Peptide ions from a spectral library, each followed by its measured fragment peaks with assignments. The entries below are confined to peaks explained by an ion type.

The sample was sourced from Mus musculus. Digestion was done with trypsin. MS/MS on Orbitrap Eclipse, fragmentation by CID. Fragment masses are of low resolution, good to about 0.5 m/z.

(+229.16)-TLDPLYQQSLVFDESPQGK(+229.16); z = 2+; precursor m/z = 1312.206
559.3 100 b3
658.4 32 y4
745.4 21 y5
769.3 9 b5
856.4 12 y6-H2O
874.4 34 y6
932.4 12 b6
989.4 18 y7
1060.4 9 b7
1136.5 27 y8
1188.5 8 b8
1235.4 16 y9
1371.7 8 b10-NH3
1487.6 9 b11
1968.0 22 y15
How sure: 0.99

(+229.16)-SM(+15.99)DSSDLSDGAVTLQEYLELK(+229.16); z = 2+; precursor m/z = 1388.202
489.3 14 y2
579.3 10 b3
618.3 10 y3
868.2 24 b6
894.5 13 y5
895.5 4 y5 iso1
1023.6 13 y6
1151.6 16 y7
1152.7 6 y7 iso1
1183.6 75 b9
1264.7 10 y8
1265.8 4 y8 iso1
1311.5 14 b11
1410.5 10 b12
1511.6 5 b13
1592.8 100 y12
1594.0 38 y12 iso1
1624.7 6 b14
1794.9 11 y14
1795.9 5 y14 iso1
1907.8 33 y15
1908.9 19 y15 iso1
How sure: 0.99

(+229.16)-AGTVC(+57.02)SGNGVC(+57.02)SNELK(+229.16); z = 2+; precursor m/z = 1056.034
358.2 8 b2
376.2 36 y1
459.3 35 b3
489.3 42 y2
530.2 12 a4
558.3 41 b4
618.2 12 y3
690.4 11 a5
718.4 32 b5
732.5 23 y4
777.2 9 a6 or y12^2+
805.4 29 b6
819.5 46 y5
862.3 17 b7
948.4 10 a8
962.4 13 y6-NH3
976.3 39 b8
979.4 100 y6
1033.2 40 b9
1046.8 16 precursor-H2O^2+
1078.3 8 y7
1104.5 14 a10
1117.4 10 y8-H2O
1132.6 68 b10
1135.5 41 y8
1136.5 8 y8 iso1
1249.5 24 y9
1289.5 8 y10-NH3
1292.5 30 b11
1306.6 41 y10
1379.5 18 b12
1393.6 50 y11
1493.6 16 b13
1553.8 89 y12
1622.6 44 b14
1623.6 10 b14 iso1
1652.7 33 y13
1718.7 8 b15-NH3
1735.7 63 b15
1753.7 20 y14
1810.7 25 y15
How sure: 0.99